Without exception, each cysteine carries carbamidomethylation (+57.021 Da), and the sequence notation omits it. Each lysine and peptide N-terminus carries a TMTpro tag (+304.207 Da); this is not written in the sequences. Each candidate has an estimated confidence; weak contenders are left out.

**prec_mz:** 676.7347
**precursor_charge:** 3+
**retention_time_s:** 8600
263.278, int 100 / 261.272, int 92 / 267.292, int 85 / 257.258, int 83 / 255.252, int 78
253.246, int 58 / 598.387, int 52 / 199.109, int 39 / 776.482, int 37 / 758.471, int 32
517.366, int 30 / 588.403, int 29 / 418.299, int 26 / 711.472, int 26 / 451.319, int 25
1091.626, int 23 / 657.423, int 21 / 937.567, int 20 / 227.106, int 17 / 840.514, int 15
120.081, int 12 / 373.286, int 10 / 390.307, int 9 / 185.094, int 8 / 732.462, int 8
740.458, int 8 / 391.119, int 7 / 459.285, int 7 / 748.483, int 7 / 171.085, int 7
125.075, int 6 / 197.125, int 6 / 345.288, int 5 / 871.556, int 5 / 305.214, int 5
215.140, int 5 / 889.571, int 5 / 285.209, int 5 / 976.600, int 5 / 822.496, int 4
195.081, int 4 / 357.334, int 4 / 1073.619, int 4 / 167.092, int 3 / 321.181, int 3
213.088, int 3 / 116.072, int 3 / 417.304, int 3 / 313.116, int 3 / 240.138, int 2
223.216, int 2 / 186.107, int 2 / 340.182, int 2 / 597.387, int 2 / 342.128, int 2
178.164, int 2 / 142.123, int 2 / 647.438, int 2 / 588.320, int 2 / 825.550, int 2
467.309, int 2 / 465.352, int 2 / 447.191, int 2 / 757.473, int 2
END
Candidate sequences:
#1 IVASTLSDPELFK - 99%
Modified residues: only the fixed ones
Theoretical neutral mass: 2027.1800 Da
Matched intensity: 36%
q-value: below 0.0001
Source protein: Aspartate aminotransferase (Got1, G3GZZ0)
Protein's organism: Cricetulus griseus
Order taken from the database: S4-T5
Annotation: 451.319 y1 +K, 598.387 y2 +F, 711.472 y3 +L, 840.514 y4 +E, 937.567 y5 +P, 418.299 b1 +I, 517.366 b2 +V, 588.403 b3 +A, 776.482 b5 +ST, 889.571 b6 +L, 976.600 b7 +S, 1091.626 b8 +D, 822.496 y4-H2O, 657.423 b4-H2O, 758.471 b5-H2O, 871.556 b6-H2O, 1073.619 b8-H2O, 390.307 a1, 748.483 a5, 342.128 DPE internal, 120.081 imm F, 305.214 whole tag

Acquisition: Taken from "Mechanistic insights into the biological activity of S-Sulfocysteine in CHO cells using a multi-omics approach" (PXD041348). organism=Cricetulus griseus. Experimental condition: run type: fraction series; strain: CHO-K1 GS; material: cells; extract: tryptic peptides, high pH reversed-phase fraction; fraction: fraction 3. The digesting enzyme was trypsin. The instrument in this experiment was timsTOF Pro.